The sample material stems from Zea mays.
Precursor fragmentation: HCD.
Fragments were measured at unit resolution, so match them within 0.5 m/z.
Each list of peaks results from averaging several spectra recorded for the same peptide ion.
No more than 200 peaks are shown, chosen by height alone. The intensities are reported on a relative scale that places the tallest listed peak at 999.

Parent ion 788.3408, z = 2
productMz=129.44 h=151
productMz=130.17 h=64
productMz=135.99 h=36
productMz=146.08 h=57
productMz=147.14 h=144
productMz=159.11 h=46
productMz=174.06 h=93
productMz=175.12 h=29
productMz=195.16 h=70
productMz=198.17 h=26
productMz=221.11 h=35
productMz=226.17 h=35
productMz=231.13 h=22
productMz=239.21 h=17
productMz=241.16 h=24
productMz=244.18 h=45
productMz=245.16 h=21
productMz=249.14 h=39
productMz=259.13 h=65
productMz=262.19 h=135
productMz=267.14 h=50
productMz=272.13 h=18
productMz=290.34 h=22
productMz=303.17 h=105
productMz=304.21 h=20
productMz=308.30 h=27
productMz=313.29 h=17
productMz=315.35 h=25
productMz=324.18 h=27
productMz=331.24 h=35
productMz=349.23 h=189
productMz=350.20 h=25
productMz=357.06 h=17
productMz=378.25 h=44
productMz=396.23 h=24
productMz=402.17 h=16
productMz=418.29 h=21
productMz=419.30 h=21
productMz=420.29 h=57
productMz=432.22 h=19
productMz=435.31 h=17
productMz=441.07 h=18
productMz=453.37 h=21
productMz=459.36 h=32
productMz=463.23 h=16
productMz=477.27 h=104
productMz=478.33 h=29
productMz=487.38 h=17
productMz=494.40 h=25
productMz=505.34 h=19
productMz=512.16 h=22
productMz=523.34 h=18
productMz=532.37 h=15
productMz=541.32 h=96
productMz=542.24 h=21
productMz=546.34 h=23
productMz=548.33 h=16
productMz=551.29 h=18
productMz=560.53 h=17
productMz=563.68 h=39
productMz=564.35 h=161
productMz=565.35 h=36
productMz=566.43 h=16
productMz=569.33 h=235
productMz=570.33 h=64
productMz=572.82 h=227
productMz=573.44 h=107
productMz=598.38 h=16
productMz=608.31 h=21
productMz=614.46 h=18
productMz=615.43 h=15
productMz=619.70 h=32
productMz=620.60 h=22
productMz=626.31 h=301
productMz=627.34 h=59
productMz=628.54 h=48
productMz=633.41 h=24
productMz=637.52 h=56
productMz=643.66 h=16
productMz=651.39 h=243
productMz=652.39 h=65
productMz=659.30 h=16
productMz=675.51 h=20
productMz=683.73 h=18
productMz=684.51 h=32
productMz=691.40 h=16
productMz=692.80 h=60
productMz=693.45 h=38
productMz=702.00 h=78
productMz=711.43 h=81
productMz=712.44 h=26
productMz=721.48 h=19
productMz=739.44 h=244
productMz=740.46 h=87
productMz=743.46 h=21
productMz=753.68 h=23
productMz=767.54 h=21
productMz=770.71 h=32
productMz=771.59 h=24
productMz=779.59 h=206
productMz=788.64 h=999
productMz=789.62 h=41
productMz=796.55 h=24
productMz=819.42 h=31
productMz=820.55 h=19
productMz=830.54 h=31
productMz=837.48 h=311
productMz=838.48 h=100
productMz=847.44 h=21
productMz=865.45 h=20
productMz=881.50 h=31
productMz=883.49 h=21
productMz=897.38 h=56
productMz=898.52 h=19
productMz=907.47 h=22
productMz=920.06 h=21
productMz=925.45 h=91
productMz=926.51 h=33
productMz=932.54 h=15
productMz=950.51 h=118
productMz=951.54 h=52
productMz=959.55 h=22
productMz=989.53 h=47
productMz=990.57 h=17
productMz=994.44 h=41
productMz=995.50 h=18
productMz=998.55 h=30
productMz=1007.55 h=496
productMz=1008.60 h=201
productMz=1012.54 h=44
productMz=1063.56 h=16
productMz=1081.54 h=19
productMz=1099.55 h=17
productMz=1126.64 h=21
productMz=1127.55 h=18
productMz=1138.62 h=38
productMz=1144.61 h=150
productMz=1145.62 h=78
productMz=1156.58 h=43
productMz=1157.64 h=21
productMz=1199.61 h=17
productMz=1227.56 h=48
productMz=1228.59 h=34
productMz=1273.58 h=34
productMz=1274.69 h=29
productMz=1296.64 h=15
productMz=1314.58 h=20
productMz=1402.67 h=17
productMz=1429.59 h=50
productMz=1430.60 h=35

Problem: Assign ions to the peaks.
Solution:
- y1-NH3, 130.17
- a1, 146.08
- y1, 147.14
- Imm-W, 159.11
- b1, 174.06
- y2-H2O, 244.18
- y2, 262.19
- b2, 303.17
- y3-H2O, 331.24
- y3, 349.23
- y3 M+1, 350.20
- y4, 420.29
- b3, 432.22
- y5, 477.27
- y5 M+1, 478.33
- a4 or b9-H2O++, 541.32
- y6-H2O, 546.34
- b4-H2O, 551.29
- y6, 564.35
- y6 M+1, 565.35
- b4, 569.33
- b4 M+1, 570.33
- y11++, 572.82
- a5, 598.38
- b5-H2O, 608.31
- b5, 626.31
- b5 M+1, 627.34
- y7-H2O, 633.41
- y12++, 637.52
- y7, 651.39
- y7 M+1, 652.39
- y13++, 702.00
- a6, 711.43
- b6, 739.44
- b6 M+1, 740.46
- precursor-H2O++, 779.59
- y8-H2O, 819.42
- y8-H2O M+1, 820.55
- y8, 837.48
- y8 M+1, 838.48
- b7-H2O, 907.47
- b7, 925.45
- b7 M+1, 926.51
- y9-H2O, 932.54
- y9, 950.51
- y9 M+1, 951.54
- y10-H2O, 989.53
- b8-H2O, 994.44
- b8-H2O M+1, 995.50
- y10, 1007.55
- y10 M+1, 1008.60
- b8, 1012.54
- b9-H2O, 1081.54
- b9, 1099.55
- y11-H2O, 1126.64
- b10-H2O, 1138.62
- y11, 1144.61
- y11 M+1, 1145.62
- b10, 1156.58
- b10 M+1, 1157.64
- a11, 1199.61
- b11, 1227.56
- b11 M+1, 1228.59
- y12, 1273.58
- y12 M+1, 1274.69
- b12-H2O, 1296.64
- b12, 1314.58
- y13, 1402.67
- b13, 1429.59
- b13 M+1, 1430.60

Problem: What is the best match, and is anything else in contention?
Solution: {"(+42.01)-MEEHGLWSSGASDK": "99%"}

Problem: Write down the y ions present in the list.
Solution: y1, y2, y3, y4, y5, y6, y7, y8, y9, y10, y11, y12 and y13.

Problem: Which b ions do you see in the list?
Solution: b1, b2, b3, b4, b5, b6, b7, b8, b9, b10, b11, b12 and b13.